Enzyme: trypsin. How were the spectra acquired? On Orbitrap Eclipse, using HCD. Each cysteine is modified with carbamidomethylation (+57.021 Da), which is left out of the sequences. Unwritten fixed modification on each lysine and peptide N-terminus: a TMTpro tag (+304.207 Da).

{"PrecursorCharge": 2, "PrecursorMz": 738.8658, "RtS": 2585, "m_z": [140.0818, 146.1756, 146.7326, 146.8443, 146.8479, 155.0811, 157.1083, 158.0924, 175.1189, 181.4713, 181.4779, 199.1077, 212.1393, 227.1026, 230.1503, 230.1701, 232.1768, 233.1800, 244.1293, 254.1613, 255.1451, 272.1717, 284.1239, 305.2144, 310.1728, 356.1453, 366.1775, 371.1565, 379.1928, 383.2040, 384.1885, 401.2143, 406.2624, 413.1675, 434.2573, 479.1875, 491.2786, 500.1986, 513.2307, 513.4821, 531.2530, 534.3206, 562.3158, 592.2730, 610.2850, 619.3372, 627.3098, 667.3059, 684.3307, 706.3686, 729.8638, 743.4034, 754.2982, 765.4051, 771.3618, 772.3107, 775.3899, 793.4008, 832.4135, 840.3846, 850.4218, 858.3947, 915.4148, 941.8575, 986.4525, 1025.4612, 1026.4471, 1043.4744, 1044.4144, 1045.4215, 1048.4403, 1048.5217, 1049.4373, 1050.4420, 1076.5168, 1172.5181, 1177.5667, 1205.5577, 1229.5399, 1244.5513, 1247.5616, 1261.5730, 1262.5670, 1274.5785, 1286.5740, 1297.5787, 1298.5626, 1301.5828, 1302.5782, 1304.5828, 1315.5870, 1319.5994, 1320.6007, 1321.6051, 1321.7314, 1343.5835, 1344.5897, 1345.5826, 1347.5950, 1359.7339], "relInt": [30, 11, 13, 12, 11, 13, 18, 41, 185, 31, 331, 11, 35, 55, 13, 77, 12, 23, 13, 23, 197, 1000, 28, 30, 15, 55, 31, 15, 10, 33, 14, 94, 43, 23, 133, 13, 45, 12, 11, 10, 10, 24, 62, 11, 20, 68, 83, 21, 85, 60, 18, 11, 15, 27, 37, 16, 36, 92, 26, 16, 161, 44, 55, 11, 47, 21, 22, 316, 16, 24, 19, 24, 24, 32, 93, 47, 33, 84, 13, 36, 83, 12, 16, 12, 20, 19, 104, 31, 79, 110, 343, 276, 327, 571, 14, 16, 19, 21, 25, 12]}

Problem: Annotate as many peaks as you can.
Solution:
m/z 175.12: y1 +R
m/z 272.17: y2 +P
m/z 401.21: y3 +E
m/z 627.31: y5 +PE
m/z 684.33: y6 +G
m/z 771.36: y7 +S
m/z 858.39: y8 +S
m/z 915.41: y9 +G
m/z 986.45: y10 +A
m/z 1043.47: y11 +G
m/z 434.26: b1 +E
m/z 491.28: b2 +G
m/z 562.32: b3 +A
m/z 619.34: b4 +G
m/z 706.37: b5 +S
m/z 793.40: b6 +S
m/z 850.42: b7 +G
m/z 1076.52: b9 +PE
m/z 1205.56: b10 +E
m/z 157.11: y1-H2O
m/z 158.09: y1-NH3
m/z 254.16: y2-H2O
m/z 255.15: y2-NH3
m/z 383.20: y3-H2O
m/z 384.19: y3-NH3
m/z 513.23: y4-NH3
m/z 610.29: y5-NH3
m/z 667.31: y6-NH3
m/z 840.38: y8-H2O
m/z 1025.46: y11-H2O
m/z 1026.45: y11-NH3
m/z 775.39: b6-H2O
m/z 832.41: b7-H2O
m/z 406.26: a1
m/z 534.32: a3
m/z 765.41: a6
m/z 1048.52: a9
m/z 1177.57: a10
m/z 729.86: parent-H2O++
m/z 155.08: int(GP)
m/z 199.11: int(PE-CO)
m/z 227.10: int(PE)
m/z 284.12: int(GPE)
m/z 356.15: int(PEE)
m/z 371.16: int(SGPE)
m/z 413.17: int(GPEE)
m/z 305.21: cleaved tag

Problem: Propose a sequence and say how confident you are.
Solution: EGAGSSGPEEPR
Reliability: confident